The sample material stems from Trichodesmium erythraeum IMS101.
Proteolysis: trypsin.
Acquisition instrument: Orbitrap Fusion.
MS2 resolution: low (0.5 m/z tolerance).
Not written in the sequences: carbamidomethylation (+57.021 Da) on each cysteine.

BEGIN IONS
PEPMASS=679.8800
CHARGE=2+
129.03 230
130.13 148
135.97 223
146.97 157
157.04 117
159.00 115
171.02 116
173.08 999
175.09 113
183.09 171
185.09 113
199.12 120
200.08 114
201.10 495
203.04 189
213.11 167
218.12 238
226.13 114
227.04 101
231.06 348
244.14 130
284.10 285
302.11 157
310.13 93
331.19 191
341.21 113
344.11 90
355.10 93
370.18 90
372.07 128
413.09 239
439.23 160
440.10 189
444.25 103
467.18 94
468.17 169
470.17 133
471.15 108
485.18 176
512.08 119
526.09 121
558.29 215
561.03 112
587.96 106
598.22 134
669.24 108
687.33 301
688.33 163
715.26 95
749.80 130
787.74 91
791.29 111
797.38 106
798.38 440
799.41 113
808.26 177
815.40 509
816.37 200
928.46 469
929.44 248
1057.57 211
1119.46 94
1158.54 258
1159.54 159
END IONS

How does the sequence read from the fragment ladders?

The precursor appears at m/z 679.8800 with charge 2+; its neutral mass is 1357.745 Da.

Reading from the C-terminal end, the y series starts at water plus a proton (19.018):
y1 146.97: +127.95 = K/Q
y2 218.12: +71.15 = A
y3 331.19: +113.07 = L/I
y4 444.25: +113.06 = L/I
y5 558.29: +114.04 = N
y6 687.33: +129.04 = E
y7 815.40: +128.07 = K/Q
y8 928.46: +113.06 = L/I
y9 1057.57: +129.11 = E
y10 1158.54: +100.97 = T
End of the y ladder to MH+: 200.21 = a gap that could be A + E, or L/I + S, or T + V

b series, N-terminal end first, starting from the mass of a proton (1.007):
b2 201.10: +200.09 = a gap that could be A + E, or L/I + S, or T + V
b3 302.11: +101.01 = T

The steps fix {200.09}TEL(K/Q)ENLLA(K/Q), where a mass stands for residues that they leave open. Leu and Ile weigh the same, so both are written L.

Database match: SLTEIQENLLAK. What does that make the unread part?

200.09 Da is SL, whose residues add up to 200.116.
Total: 1357.745 Da calculated, 1357.745 Da from the precursor.

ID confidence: near certain
Peaks accounted for: 129.03 [y1-H2O] | 146.97 [y1] | 173.08 [a2] | 183.09 [b2-H2O] | 201.10 [b2] | 218.12 [y2] | 284.10 [b3-H2O] | 302.11 [b3] | 331.19 [y3] | 344.11 [y6++] | 413.09 [b4-H2O] | 444.25 [y4] | 558.29 [y5] | 687.33 [y6] | 688.33 [y6 isotope] | 797.38 [y7-H2O] | 798.38 [y7-NH3] | 799.41 [y7-NH3 isotope] | 815.40 [y7] | 816.37 [y7 isotope] | 928.46 [y8] | 929.44 [y8 isotope] | 1057.57 [y9] | 1158.54 [y10] | 1159.54 [y10 isotope]